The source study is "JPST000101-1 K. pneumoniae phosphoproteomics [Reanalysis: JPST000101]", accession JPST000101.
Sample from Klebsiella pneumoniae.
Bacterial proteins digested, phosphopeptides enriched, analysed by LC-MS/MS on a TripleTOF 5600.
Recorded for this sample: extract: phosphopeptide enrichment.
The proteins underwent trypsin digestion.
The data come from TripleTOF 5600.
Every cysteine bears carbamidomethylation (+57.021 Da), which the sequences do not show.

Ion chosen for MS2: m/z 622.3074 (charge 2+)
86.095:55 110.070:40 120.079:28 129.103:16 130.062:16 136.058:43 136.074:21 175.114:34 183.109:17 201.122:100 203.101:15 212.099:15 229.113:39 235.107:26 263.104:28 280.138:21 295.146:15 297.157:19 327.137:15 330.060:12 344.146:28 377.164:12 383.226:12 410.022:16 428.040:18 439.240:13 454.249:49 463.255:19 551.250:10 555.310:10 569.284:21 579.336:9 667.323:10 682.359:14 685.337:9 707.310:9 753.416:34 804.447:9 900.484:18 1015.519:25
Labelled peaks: {"454.249": "y4", "569.284": "y5 +D", "682.359": "y6 +L", "900.484": "y8 +FA", "344.146": "b3 +DID", "295.146": "y2-17", "201.122": "a2", "86.095": "immonium L/I", "110.070": "immonium H", "120.079": "immonium F"}
Peptide call: DIDFALDAAHR (90%)
Modified residues: none
Error: +0.8 ppm
Bond coverage: 4 of 10
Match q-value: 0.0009